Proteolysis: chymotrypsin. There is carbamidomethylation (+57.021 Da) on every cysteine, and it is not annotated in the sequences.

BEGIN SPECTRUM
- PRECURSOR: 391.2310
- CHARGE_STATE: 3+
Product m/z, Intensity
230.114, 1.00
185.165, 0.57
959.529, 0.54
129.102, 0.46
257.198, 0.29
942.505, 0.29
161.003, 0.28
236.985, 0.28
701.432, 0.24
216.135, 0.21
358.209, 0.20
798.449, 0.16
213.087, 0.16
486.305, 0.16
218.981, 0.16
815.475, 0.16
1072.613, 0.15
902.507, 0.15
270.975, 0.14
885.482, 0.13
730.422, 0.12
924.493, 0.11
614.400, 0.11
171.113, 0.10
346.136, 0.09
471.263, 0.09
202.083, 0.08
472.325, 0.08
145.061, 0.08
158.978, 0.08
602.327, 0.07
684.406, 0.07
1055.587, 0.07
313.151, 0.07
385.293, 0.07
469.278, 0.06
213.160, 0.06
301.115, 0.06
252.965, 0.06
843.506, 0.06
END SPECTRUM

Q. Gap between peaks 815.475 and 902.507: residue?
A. Difference 87.032, in line with serine (S) (residue mass 87.032).

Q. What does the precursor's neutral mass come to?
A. The value is 1170.671 Da, the product of (m/z − 1.00728) and 3.

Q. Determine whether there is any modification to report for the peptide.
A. Nope.

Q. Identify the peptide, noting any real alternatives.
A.
1) VLGSNSKKKPN, 99%

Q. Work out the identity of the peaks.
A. y2 (230.114), a2 (185.165), y9 (959.529), int(KK) (257.198), y9-NH3 (942.505), y6 (701.432), int(SK) (216.135), y3 (358.209), y7-NH3 (798.449), y2-NH3 (213.087), y4 (486.305), y7 (815.475), y10 (1072.613), y8 (902.507), y8-NH3 (885.482), y5 (614.400), int(LG) (171.113), int(GSNS) (346.136), int(SN) (202.083), int(SKKK) (472.325), int(GS) (145.061), y6-NH3 (684.406), y10-NH3 (1055.587), int(KKK) (385.293), y4-NH3 (469.278), b2 (213.160)

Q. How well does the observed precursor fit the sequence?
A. Compared with the calculated m/z (391.2313), the error amounts to -0.8 ppm.

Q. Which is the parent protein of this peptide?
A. Ribosome production factor 2 homolog (Y54E10A.10, Q9N3F0), residues 88 to 98.

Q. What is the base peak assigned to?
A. m/z 230.114 = y2; the last 2 residues (PN), charge 1+.

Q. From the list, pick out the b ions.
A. b2.